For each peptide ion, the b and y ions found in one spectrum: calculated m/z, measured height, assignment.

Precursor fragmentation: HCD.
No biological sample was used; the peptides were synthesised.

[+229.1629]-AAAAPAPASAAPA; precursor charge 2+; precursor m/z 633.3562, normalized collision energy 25
258.145 = 100 [y3] / 329.182 = 7 [y4] / 443.282 = 3 [b3] / 514.319 = 26 [b4] / 611.371 = 2 [b5] / 752.394 = 2 [y9] / 779.461 = 4 [b7] / 937.530 = 10 [b9]
1008.568 = 73 [b10]

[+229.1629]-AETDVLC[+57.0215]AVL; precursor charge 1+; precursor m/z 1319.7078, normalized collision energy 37
301.207 = 10 [b1] / 430.250 = 15 [b2] / 531.298 = 5 [b3] / 646.325 = 100 [b4] / 745.393 = 29 [b5] / 858.477 = 16 [b6] / 1018.508 = 12 [b7] / 1089.545 = 5 [b8]

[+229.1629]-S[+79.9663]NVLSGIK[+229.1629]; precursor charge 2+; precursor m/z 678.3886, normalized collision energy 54
376.276 = 100 [y1] / 397.169 = 15 [b1] / 489.360 = 16 [y2] / 511.211 = 5 [b2] / 546.381 = 23 [y3] / 610.280 = 3 [b3] / 633.413 = 23 [y4] / 746.497 = 8 [y5]

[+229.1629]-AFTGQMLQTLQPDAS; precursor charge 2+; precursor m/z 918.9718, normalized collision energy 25
292.114 = 2 [y3] / 301.207 = 1 [b1] / 389.167 = 100 [y4] / 448.276 = 1 [b2] / 517.225 = 12 [y5] / 549.323 = 2 [b3] / 734.403 = 8 [b5] / 865.444 = 12 [b6]
978.528 = 15 [b7] / 1106.587 = 13 [b8] / 1207.634 = 8 [b9] / 1320.718 = 13 [b10] / 1448.777 = 33 [b11]

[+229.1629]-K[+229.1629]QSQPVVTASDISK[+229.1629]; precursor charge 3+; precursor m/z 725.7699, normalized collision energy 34
294.218 = 2 [b1(2+)] / 358.247 = 4 [b2(2+)] / 376.276 = 15 [y1] / 401.763 = 14 [b3(2+)] / 463.308 = 38 [y2] / 465.792 = 97 [b4(2+)] / 514.319 = 25 [b5(2+)] / 563.853 = 100 [b6(2+)]
576.392 = 27 [y3] / 587.428 = 4 [b1] / 613.387 = 55 [b7(2+)] / 623.366 = 2 [y10(2+)] / 663.911 = 25 [b8(2+)] / 691.419 = 15 [y4] / 699.429 = 9 [b9(2+)] / 715.487 = 2 [b2]
742.945 = 4 [b10(2+)] / 778.451 = 27 [y5] / 800.459 = 16 [b11(2+)] / 802.519 = 3 [b3] / 849.488 = 17 [y6] / 857.001 = 2 [b12(2+)] / 900.517 = 1 [b13(2+)] / 930.577 = 13 [b4]
950.536 = 24 [y7] / 1049.604 = 12 [y8] / 1126.698 = 2 [b6] / 1148.672 = 2 [y9] / 1225.767 = 2 [b7] / 1245.725 = 6 [y10]

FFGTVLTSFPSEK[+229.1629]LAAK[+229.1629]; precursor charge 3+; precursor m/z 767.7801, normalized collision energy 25
376.276 = 1 [y1] / 651.413 = 5 [y8(2+)] / 724.948 = 3 [y9(2+)] / 768.464 = 100 [y10(2+)] / 818.987 = 6 [y11(2+)] / 875.529 = 7 [y12(2+)] / 925.064 = 2 [y13(2+)] / 1004.098 = 2 [y15(2+)]